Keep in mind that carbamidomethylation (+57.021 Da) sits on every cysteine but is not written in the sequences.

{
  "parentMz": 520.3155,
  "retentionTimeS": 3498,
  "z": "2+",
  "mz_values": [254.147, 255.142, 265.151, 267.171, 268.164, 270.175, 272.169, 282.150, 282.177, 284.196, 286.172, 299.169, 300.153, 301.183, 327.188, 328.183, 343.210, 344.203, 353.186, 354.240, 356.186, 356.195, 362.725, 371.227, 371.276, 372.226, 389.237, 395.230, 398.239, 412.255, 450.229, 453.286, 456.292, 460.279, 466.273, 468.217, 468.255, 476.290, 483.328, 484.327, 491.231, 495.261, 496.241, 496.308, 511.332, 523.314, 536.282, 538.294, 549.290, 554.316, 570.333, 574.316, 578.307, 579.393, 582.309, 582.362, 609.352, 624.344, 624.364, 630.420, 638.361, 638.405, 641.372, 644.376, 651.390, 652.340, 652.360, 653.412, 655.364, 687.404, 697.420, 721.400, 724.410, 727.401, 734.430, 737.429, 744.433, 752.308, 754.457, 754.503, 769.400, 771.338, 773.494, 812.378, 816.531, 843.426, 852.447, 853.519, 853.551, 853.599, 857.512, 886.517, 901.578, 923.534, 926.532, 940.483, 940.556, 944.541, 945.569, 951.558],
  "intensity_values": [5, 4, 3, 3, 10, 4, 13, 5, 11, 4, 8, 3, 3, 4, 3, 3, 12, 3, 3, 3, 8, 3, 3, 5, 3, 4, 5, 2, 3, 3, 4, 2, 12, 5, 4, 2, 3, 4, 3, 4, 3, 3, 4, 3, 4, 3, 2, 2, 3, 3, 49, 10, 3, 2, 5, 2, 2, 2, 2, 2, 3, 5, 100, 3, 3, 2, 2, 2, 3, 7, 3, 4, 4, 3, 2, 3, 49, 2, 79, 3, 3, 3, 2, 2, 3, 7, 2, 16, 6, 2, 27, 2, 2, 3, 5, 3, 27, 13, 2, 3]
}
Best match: VSVLANLAPR
Chance of being right: 99%
Modifications: none; Elemental formula: C46H82N14O13; Monoisotopic mass: 1038.6186 Da; Share of listed intensity explained: 50%; Cleavages seen: 8 of 9; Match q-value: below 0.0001; Protein match: Methionine--tRNA ligase (metG, A5FLM7); Protein positions: 665-674; Taxon: Flavobacterium johnsoniae; Measured neutral mass: 1038.616 Da; Order not shown by the fragments: P9-R10
Explained peaks: y2-NH3 255.14 | b3-H2O 268.16 | y2 272.17 | internal VLA 284.20 | b3 286.17 | internal LAN 299.17 | y3 343.21 | internal SVLA 371.23 | internal VLAN 398.24 | internal LANL 412.26 | y4 456.29 | y5 570.33 | y6-NH3 624.34 | y6 641.37 | b7 697.42 | y7-NH3 737.43 | y7 754.46 | y8 853.52 | y9-NH3 923.53 | y9 940.56

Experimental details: The sample was taken from Flavobacterium johnsoniae. Recorded for this sample: medium: CYE medium. Proteolysis: trypsin. Measurements were performed with timsTOF Pro as the instrument.